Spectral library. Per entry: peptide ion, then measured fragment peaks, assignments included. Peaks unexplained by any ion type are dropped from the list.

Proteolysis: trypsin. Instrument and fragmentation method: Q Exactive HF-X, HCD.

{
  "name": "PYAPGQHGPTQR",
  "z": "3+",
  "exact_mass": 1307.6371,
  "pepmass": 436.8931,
  "mz": [110.0737, 136.0775, 175.1218, 207.1156, 226.1220, 233.1316, 235.1116, 261.1275, 283.1445, 332.1649, 348.1890, 440.7291, 480.2512, 489.2562, 501.2820, 524.7747, 558.3068, 606.3035, 695.3680, 880.4509, 977.5049],
  "intensity": [18, 12, 14, 9, 11, 58, 6, 32, 16, 13, 11, 11, 7, 100, 13, 43, 45, 11, 20, 8, 8],
  "label": ["immonium H", "immonium Y", "y1+", "YA-CO internal", "APG internal", "a2+", "YA internal", "b2+", "PGQ internal", "b3+", "y6++", "y8++", "y9-H2O++", "y9++", "y4+", "y10++", "y5+", "y11++", "y6+", "y8+", "y9+"]
}
How sure: secure